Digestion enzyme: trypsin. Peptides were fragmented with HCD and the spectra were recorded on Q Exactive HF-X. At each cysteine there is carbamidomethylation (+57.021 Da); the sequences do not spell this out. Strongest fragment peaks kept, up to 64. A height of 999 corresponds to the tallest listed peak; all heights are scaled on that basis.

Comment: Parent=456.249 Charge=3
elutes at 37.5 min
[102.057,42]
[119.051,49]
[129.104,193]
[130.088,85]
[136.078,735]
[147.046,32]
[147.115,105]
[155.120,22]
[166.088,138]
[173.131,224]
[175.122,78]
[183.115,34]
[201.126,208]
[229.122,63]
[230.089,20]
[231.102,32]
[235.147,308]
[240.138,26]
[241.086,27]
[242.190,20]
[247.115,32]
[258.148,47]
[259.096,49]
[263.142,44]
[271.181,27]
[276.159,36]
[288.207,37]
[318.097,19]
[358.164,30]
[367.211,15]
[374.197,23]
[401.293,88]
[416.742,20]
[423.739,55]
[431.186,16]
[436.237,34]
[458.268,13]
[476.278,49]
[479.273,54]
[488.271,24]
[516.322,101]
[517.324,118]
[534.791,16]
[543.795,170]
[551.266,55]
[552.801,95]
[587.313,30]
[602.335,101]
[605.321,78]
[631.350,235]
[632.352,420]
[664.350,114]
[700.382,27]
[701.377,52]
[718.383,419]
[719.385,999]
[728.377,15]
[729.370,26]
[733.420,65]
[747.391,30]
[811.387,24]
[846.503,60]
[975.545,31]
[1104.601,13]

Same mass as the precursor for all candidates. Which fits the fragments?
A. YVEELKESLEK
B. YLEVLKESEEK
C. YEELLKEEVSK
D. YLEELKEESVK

YVEELKESLEK (A). Matched fragment ions of the b and y series: 11 for A, 3 for B, 4 for C and 4 for D.

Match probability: 0.99
Labelled peaks:
| m/z | ion |
|---|---|
| 136.08 | imm. Y |
| 235.15 | a2 |
| 129.10 | y1-H2O |
| 543.80 | y9-H2O²⁺ |
| 147.12 | y1 |
| 602.34 | y10²⁺ |
| 552.80 | y9²⁺ |
| 130.09 | y1-NH3 |
| 605.32 | y5 |
| 733.42 | y6 |
| 846.50 | y7 |
| 479.27 | y8-H2O²⁺ |
| 476.28 | y4 |
| 258.15 | y2-H2O |
| 263.14 | b2 |
| 102.06 | imm. E |
| 276.16 | y2 |
| 975.55 | y8 |
| 587.31 | y5-H2O |
| 358.16 | int VEE |
| 367.21 | y6²⁺ |
| 458.27 | y4-H2O |
| 1104.60 | y9 |